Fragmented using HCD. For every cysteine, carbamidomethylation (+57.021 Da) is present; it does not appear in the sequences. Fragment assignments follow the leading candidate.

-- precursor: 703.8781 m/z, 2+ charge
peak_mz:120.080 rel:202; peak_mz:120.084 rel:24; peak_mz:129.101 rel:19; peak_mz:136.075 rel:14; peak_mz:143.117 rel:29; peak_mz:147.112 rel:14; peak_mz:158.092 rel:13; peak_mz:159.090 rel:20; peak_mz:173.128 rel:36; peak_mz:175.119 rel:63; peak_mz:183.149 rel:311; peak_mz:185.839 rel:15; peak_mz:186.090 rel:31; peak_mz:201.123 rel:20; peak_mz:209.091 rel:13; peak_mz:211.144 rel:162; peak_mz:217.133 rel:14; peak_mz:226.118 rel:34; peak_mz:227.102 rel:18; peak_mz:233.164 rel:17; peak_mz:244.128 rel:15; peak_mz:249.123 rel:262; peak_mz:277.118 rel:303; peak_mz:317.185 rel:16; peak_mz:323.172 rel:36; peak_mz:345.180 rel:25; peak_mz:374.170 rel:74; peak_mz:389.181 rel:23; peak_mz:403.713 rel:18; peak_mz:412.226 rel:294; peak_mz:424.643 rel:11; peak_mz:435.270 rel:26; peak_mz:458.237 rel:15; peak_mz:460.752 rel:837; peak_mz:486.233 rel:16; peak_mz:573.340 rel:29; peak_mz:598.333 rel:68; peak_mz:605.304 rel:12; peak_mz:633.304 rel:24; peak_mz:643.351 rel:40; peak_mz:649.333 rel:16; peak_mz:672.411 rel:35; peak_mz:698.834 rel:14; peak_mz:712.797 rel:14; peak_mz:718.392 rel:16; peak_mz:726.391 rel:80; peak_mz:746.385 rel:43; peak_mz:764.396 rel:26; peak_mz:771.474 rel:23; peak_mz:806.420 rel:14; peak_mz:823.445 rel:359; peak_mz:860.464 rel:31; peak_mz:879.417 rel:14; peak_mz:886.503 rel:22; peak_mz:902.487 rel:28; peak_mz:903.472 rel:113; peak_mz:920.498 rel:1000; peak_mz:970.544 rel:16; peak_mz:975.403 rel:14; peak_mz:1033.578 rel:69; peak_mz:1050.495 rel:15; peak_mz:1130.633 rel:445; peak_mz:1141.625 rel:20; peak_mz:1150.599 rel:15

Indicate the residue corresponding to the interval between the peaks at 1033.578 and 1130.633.
The residue mass of proline (P) is 97.053, which matches the gap of 97.055.

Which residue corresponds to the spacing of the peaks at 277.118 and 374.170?
For a gap of 97.052, the match is proline (P), with residue mass 97.053.

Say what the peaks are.
120.080 -> imm(F) | 136.075 -> imm(Y) | 158.092 -> y1-NH3 | 175.119 -> y1 | 183.149 -> int(PL-CO) | 209.091 -> int(EP-H2O) | 211.144 -> int(PL) | 226.118 -> int(PQ) | 227.102 -> int(EP) | 249.123 -> a2 | 277.118 -> b2 | 323.172 -> int(PPQ) | 374.170 -> b3 | 389.181 -> int(PQY) | 403.713 -> y6-NH3^2 | 412.226 -> y6^2 | 435.270 -> y3 | 460.752 -> y7^2 | 486.233 -> int(PPQY) | 598.333 -> y4 | 633.304 -> int(PPQYF) | 649.333 -> int(PQYFI) | 726.391 -> y5 | 746.385 -> int(PPQYFI) | 806.420 -> y6-NH3 | 823.445 -> y6 | 903.472 -> y7-NH3 | 920.498 -> y7 | 1033.578 -> y8 | 1130.633 -> y9

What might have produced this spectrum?
1. FEPLPPQYFIR (secure)

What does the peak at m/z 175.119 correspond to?
The peak at m/z 175.119 is the ion y1, which here means the last residue (R), charge 1+.